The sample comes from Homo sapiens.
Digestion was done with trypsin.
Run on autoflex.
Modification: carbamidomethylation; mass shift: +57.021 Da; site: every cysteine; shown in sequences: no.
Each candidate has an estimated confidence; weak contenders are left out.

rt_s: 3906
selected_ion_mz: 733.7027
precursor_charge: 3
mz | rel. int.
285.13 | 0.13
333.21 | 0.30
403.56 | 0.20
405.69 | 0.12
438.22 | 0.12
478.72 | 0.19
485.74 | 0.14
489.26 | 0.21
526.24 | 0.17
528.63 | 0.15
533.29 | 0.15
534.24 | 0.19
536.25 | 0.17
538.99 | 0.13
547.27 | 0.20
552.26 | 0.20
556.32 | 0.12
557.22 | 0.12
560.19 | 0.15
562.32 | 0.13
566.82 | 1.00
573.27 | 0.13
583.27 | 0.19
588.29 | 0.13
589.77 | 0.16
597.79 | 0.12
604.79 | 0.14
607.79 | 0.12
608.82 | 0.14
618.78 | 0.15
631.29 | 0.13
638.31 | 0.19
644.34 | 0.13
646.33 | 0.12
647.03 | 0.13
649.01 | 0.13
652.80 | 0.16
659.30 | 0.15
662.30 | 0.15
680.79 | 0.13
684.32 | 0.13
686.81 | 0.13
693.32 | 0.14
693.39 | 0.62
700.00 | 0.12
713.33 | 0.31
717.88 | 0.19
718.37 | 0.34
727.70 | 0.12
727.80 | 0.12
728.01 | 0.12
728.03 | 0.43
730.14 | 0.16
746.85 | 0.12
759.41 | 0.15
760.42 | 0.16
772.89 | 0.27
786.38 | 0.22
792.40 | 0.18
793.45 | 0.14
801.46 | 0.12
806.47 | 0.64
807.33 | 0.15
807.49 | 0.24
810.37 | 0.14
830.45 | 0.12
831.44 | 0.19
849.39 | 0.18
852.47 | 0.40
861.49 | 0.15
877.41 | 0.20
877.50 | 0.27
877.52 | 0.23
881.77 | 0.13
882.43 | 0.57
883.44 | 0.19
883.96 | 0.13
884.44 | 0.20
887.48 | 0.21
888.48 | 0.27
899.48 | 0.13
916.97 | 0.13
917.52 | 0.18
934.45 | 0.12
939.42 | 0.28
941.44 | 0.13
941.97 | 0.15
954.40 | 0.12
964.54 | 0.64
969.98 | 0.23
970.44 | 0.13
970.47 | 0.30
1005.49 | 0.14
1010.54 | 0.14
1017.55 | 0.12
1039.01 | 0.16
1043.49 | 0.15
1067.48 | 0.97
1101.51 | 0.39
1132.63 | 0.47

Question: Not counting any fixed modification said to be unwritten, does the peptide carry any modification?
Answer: No modification to report.

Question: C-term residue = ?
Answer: Lysine (K)

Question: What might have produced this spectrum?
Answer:
* LFAEHDPEQPASAIVNFVSK - 99%

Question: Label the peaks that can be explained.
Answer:
  333.21 y3 +VSK
  693.39 y6 +VNF
  806.47 y7 +I
  877.52 y8 +A
  964.54 y9 +S
  1132.63 y11 +PA
  566.82 y11^2
  934.45 y17^2
  969.98 y18^2 +A
  713.33 b6
  810.37 b7 +P
  405.69 b7^2
  939.42 b8 +E
  1067.48 b9 +Q
  534.24 b9^2
  792.40 y15-18^2
  652.80 b12-18^2
  727.70 prec-18^3
  728.03 prec-17^3

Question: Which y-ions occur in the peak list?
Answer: y3, y6, y7, y8, y9, y11, y17 and y18.

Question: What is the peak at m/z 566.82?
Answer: The peak at m/z 566.82 comes from y11^2, that is, the last 11 residues (PASAIVNFVSK), charge 2+.